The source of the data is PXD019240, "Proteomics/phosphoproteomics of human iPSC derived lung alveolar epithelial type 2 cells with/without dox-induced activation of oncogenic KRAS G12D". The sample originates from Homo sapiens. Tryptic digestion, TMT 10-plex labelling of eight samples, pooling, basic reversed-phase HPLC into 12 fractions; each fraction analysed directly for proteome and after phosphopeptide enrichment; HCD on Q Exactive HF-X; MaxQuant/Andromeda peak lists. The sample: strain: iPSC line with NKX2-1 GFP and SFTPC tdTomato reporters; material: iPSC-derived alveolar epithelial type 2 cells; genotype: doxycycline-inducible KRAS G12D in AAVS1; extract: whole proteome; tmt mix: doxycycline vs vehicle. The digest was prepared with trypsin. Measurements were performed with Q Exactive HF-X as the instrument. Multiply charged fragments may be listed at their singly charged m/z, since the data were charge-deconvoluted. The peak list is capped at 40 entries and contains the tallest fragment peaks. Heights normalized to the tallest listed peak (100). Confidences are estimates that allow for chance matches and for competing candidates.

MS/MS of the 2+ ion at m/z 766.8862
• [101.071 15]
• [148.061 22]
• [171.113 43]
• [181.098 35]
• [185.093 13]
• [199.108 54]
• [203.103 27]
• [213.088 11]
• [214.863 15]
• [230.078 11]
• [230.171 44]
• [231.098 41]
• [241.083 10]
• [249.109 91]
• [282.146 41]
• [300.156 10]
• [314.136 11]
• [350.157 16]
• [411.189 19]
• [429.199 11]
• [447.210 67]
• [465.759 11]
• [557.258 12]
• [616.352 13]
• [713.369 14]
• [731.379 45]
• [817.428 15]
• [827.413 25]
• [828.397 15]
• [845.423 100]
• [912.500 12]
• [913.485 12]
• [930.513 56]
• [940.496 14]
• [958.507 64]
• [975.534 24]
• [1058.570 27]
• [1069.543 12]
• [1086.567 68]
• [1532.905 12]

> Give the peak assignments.
y1 +E 148.061 | y2 +T 249.109 | y3 +T 350.157 | y4 +P 447.210 | b3 +EEK(tmt) 616.352 | b4 +D 731.379 | b5 +N 845.423 | b6 +I 958.507 | b7 +Q 1086.567 | y4-H2O 429.199 | y5-H2O 557.258 | b2-H2O 241.083 | b4-H2O 713.369 | b5-H2O 827.413 | b5-NH3 828.397 | b6-H2O 940.496 | b7-NH3 1069.543 | a2 231.098 | a5 817.428 | a6 930.513 | a7 1058.570 | internal PT-CO 171.113 | internal PT-H2O 181.098 | internal TT-H2O 185.093 | internal PT 199.108 | internal TT 203.103 | internal DN 230.078 | internal PTT-H2O 282.146 | internal PTT 300.156 | Q immonium 101.071 | cleaved tag 230.171

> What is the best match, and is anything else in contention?
EEK(tmt)DNIQPTTE
Estimated probability: 99%

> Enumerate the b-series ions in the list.
b3, b4, b5, b6 and b7.